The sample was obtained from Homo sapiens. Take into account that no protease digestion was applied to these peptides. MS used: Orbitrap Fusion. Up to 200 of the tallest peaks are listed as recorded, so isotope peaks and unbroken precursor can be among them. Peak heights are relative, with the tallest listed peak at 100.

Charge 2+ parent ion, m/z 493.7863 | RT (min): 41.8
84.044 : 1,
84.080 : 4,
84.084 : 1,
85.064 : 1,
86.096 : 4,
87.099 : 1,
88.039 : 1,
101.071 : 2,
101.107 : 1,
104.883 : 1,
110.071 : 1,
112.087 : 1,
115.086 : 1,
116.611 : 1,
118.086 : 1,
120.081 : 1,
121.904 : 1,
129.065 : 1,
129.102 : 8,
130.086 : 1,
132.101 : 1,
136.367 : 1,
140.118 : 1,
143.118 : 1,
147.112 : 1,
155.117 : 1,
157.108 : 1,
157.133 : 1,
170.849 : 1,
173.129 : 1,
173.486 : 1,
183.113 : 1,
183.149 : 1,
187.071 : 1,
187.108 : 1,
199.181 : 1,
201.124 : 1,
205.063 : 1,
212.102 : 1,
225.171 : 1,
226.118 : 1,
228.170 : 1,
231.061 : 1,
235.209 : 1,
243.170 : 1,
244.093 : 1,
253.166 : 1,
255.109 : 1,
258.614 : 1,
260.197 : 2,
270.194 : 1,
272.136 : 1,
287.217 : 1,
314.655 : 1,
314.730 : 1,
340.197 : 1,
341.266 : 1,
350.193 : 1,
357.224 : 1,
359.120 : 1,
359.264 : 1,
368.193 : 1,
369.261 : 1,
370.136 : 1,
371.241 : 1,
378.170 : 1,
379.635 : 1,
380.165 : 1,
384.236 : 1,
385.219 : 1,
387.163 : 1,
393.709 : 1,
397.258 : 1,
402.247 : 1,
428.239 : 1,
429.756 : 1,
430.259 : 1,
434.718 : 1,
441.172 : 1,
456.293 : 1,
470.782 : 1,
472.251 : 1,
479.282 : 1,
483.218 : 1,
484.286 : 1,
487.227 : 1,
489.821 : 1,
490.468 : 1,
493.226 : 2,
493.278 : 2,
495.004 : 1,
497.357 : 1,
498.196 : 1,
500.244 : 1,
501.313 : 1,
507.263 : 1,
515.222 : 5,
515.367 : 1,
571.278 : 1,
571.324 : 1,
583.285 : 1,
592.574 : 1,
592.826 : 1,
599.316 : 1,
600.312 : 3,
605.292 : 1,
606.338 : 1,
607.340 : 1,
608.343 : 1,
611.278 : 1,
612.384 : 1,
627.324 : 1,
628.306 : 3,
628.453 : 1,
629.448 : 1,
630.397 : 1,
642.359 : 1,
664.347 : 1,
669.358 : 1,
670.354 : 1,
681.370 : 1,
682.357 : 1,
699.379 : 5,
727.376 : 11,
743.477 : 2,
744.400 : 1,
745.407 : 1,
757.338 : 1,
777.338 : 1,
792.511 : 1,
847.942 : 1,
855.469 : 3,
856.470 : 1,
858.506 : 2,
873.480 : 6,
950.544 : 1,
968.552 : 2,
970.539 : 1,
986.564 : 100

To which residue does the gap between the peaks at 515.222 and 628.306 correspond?
Peak-to-peak difference 113.084; matches leucine or isoleucine (L/I), residue mass 113.084.

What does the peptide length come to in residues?
The peptide has 9 residues.

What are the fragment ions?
{"132.101": "y1+", "260.197": "y2+", "359.264": "y3+", "628.453": "y5+", "314.730": "y5++", "743.477": "y6+", "858.506": "y7+", "429.756": "y7++", "129.065": "b2+", "244.093": "b3+", "359.120": "b4+", "515.222": "b5+", "628.306": "b6+", "314.655": "b6++", "727.376": "b7+", "855.469": "b8+", "428.239": "b8++", "243.170": "y2-NH3+", "498.196": "b5-NH3+", "611.278": "b6-NH3+", "101.071": "a2+", "487.227": "a5+", "600.312": "a6+", "699.379": "a7+", "986.564": "precursor+", "369.261": "internal-RLV", "385.219": "internal-DRL", "387.163": "internal-DDR", "484.286": "internal-DRLV", "497.357": "internal-RLVK", "500.244": "internal-DDRL", "84.080": "immonium K-NH3", "86.096": "immonium L/I", "88.039": "immonium D", "101.107": "immonium K", "112.087": "immonium R-NH3", "87.099": "immonium L/I 13C", "856.470": "b8+ 13C"}

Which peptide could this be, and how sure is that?
1) GADDRLVKI | 0.99

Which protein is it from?
Coatomer subunit beta' (COPB2, P35606), residues 205 to 213.

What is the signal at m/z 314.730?
That's y5++ at m/z 314.730, in other words the last 5 residues (RLVKI), charge 2+.